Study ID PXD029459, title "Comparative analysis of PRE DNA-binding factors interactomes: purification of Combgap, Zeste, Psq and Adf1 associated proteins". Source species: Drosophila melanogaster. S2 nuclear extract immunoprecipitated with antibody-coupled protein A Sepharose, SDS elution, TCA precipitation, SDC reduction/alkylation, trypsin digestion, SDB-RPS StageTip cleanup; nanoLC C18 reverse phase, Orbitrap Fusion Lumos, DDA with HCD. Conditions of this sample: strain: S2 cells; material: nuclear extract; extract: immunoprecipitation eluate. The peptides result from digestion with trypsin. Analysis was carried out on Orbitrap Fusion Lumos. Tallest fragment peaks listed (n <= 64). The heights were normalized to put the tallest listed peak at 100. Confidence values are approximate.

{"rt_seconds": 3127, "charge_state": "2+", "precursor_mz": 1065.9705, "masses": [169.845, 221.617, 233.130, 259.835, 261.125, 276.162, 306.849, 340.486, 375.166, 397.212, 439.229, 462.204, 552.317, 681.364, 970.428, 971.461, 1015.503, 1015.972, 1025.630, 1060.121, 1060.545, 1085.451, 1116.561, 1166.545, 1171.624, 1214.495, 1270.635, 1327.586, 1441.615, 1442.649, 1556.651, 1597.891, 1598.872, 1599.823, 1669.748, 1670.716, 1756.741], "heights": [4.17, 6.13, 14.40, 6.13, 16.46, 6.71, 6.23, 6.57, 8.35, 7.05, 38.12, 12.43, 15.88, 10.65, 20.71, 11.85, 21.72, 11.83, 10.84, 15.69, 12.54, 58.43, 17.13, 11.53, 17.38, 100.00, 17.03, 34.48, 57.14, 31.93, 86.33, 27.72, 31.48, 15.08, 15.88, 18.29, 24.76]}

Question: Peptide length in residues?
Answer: Peptide length = 17 residues.

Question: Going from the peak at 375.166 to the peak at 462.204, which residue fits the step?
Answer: A residue mass of 87.032, that of serine (S), matches the observed gap of 87.038.

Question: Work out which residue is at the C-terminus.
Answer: Arginine, symbol R.

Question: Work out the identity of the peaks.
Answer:
| m/z | ion |
|---|---|
| 1214.50 | y9 |
| 1556.65 | y12 |
| 1085.45 | y8 |
| 1441.62 | y11 |
| 439.23 | y3 |
| 1327.59 | y10 |
| 1756.74 | y14 |
| 970.43 | y7 |
| 261.13 | b2 |
| 552.32 | y4 |
| 1669.75 | y13 |
| 233.13 | a2 |
| 462.20 | b4 |
| 681.36 | y5 |
| 375.17 | b3 |
| 276.16 | y2 |

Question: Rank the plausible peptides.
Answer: M(ox)LNSLDNLEDC(cam)EEIYTR
Posterior probability: 0.99

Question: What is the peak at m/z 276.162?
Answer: The peak at m/z 276.162 is the ion y2, which here means the last 2 residues (TR), charge 1+.

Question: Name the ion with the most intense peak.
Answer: m/z 1214.495 is y9: the last 9 residues (EDCEEIYTR), charge 1+.

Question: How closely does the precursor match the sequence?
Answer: +0.9 ppm, based on a calculated m/z of 1065.9695.